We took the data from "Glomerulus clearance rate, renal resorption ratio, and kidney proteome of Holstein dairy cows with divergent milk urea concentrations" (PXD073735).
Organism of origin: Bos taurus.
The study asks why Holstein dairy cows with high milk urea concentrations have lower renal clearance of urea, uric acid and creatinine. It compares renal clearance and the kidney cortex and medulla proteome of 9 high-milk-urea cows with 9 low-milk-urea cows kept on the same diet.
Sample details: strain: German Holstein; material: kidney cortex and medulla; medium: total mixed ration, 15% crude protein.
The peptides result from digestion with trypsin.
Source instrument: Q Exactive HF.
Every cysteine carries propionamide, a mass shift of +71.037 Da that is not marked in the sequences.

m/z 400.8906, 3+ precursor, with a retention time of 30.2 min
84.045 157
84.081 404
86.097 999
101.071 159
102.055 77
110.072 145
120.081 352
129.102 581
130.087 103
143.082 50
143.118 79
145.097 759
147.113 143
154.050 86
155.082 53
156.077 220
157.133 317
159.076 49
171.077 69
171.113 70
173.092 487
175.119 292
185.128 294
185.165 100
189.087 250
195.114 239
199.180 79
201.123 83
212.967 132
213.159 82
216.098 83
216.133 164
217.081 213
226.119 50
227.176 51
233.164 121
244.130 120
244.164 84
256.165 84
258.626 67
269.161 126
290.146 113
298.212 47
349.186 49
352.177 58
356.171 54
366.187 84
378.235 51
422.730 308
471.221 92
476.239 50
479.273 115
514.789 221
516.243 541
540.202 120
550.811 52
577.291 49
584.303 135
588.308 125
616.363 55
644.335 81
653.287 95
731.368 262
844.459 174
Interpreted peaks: 175.119 y1 | 290.146 y2 | 516.243 y4 | 258.626 y4^2 | 644.335 y5 | 731.368 y6 | 366.187 y6^2 | 844.459 y7 | 422.730 y7^2 | 479.273 y8^2 | 514.789 y9^2 | 173.092 b2 | 244.130 b3 | 155.082 b2-H2O | 226.119 b3-H2O | 145.097 a2 | 216.133 a3 | 143.082 int(AA) | 157.133 int(AI-CO) | 185.128 int(AI) | 199.180 int(IL-CO) | 201.123 int(LS) | 227.176 int(IL) | 256.165 int(AAI) | 298.212 int(AIL) | 84.045 imm E-H2O | 84.081 imm K-NH3 | 86.097 imm L/I | 102.055 imm E
Ranking: {"TAAILSKPEDR": "99%"}
PTMs: none; Chemical formula: C51H89N15O18; Calculated mass: 1199.6510 Da; Error: -0.9 ppm; Matched intensity: 59%; Measured neutral mass: 1199.650 Da; Termini: one end was not made by the enzyme; Order not fixed by the main ion series: T1-A2, P8-E9